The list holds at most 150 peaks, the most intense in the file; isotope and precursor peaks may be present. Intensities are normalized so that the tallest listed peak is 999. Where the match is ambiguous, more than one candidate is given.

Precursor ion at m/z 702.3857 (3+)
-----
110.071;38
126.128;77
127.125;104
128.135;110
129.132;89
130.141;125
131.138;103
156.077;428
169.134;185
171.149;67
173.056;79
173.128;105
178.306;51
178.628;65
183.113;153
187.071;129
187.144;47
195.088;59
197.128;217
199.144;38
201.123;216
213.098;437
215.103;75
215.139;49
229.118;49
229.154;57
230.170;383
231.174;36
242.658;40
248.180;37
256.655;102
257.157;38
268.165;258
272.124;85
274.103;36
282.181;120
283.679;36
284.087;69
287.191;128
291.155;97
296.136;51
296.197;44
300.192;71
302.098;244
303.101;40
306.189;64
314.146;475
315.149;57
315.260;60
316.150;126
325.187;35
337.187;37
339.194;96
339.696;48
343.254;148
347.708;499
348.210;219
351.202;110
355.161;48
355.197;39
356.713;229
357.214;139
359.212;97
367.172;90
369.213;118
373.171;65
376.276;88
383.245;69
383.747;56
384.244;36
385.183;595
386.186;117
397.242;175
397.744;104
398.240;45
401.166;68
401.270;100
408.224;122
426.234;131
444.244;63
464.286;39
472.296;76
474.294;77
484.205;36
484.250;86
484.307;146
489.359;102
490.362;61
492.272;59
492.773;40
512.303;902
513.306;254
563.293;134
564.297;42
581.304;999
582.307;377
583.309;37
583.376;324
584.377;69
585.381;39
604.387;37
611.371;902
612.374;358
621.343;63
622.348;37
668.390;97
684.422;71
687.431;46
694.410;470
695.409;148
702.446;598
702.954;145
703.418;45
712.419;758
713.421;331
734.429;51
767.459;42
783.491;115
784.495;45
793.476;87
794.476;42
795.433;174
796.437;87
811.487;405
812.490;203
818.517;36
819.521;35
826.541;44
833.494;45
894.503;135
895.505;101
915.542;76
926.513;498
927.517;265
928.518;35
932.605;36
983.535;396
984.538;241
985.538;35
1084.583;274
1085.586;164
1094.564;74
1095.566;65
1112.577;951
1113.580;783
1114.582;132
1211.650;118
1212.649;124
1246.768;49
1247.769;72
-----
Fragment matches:
- y6+, 581.304
- b9+, 1112.577
- b3+, 512.303
- b4+, 611.371
- b9+ iso1, 1113.580
- b5+, 712.419
- y4+, 385.183
- b7+, 926.513
- y3+, 314.146
- b5-H2O+, 694.410
- y2+, 213.098
- y1+, 156.077
- b6+, 811.487
- b8+, 983.535
- tag ion, 230.170
- y6+ iso1, 582.307
- b4+ iso1, 612.374
- b5+ iso1, 713.421
- a4+, 583.376
- a9+, 1084.583
- b7+ iso1, 927.517
- internal PVA, 268.165
- b3+ iso1, 513.306
- internal DGE, 302.098
- b8+ iso1, 984.538
- internal PV, 197.128
- internal VT, 201.123
- b6+ iso1, 812.490
- internal PV-CO, 169.134
- y8+, 795.433
- a9+ iso1, 1085.586
- internal VT-H2O, 183.113
- b5-H2O+ iso1, 695.409
- a3+, 484.307
- y9+, 894.503
- y6-H2O+, 563.293
- b9+ iso2, 1114.582
- internal PQVT, 426.234
- internal GE, 187.071
- b1+, 287.191
- internal TVD, 316.150
- reporter, 130.141
- b10+ iso1, 1212.649
- internal VTV-H2O, 282.181
- internal PVAT, 369.213
- b10+, 1211.650
- y4+ iso1, 386.186
- a6+, 783.491
- reporter, 128.135
- internal VT-CO, 173.128
- reporter, 127.125
- reporter, 131.138
- y9+ iso1, 895.505
- y6++, 291.155
- y4-H2O+, 367.172
- reporter, 129.132
- y8+ iso1, 796.437
- b6-H2O+, 793.476
- y5+, 484.250
- internal VDG, 272.124
- internal DG, 173.056
- reporter, 126.128
- internal VD, 215.103
- b9-H2O+, 1094.564
- internal VTV, 300.192
- a5+, 684.422
- a4+ iso1, 584.377
- internal DGE-H2O, 284.087
- internal VDGE, 401.166
- internal VV-CO, 171.149
- internal TVDG, 373.171
- b9-H2O+ iso1, 1095.566
- y2-H2O+, 195.088
- y3+ iso1, 315.149
- y3-H2O+, 296.136
- internal EV, 229.118
- internal TL, 215.139
- internal TL-CO, 187.144
- a6+ iso1, 784.495
- y6-H2O+ iso1, 564.297
- b6-H2O+ iso1, 794.476
- internal DGE iso1, 303.101
- a4+ iso2, 585.381
- internal VV, 199.144
- immonium H, 110.071
- y6+ iso2, 583.309
- tag ion iso1, 231.174
- b7+ iso2, 928.518
- b8+ iso2, 985.538
- internal PQV, 325.187
Rank 1: (+229.16)-GPQVTVDGEVVTLPVATGH
Certainty: almost certain
Modifications: a TMT 6/10/11-plex tag on the N-terminus
Formula: C90[13C]4H154N23[15N]O30
Organism: Mus musculus
Cleavage: one end was not made by the enzyme
Residues whose order the peaks leave open: P2-Q3, T12-L13

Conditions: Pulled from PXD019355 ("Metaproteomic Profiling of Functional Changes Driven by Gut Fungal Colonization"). The sample is from Mus musculus. The sample: material: jejunal tissue. The digest was prepared with trypsin. MS2 spectra: HCD, acquired on Orbitrap Fusion Lumos.